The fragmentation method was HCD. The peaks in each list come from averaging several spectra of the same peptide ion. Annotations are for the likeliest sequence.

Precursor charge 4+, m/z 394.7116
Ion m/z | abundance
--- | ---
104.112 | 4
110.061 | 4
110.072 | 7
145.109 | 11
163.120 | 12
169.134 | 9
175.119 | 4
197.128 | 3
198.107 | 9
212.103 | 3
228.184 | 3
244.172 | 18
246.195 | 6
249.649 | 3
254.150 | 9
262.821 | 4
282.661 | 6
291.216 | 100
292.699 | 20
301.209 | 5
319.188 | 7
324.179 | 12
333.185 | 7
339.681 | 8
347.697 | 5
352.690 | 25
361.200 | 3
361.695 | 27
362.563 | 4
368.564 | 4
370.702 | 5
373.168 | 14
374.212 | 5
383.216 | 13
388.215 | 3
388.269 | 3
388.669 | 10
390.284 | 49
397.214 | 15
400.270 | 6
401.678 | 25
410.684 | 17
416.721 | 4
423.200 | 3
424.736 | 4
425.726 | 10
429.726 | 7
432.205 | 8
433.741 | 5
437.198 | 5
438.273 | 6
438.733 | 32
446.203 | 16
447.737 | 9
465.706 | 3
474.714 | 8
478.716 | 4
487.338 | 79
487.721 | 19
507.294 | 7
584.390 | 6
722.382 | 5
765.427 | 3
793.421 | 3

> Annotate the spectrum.
imm(H) = 110.072, whole tag = 145.109, internal-PV-CO = 169.134, internal-PV = 197.128, y3++ = 244.172, b3-H3PO4++ = 254.150, b4-H3PO4++ = 282.661, y1 = 291.216, y4++ = 292.699, b1 = 301.209, b5-H3PO4++ = 333.185, b6-H3PO4++ = 361.695, b5-H2O++ = 373.168, y2 = 390.284, b7-H3PO4++ = 397.214, b6-H2O++ = 401.678, b6++ = 410.684, b7-H2O++ = 437.198, b2 = 438.273, b7++ = 446.203, b8-H3PO4++ = 447.737, y3 = 487.338, b8-H2O++ = 487.721, b3-H3PO4 = 507.294, y4 = 584.390, b6-H3PO4 = 722.382, b7-H3PO4 = 793.421

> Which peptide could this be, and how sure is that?
(+144.10)-RHS(+79.97)GTGATPPVK(+144.10), 98%

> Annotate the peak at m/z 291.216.
m/z 291.216 is assigned as y1, that is, the last residue (K), charge 1+.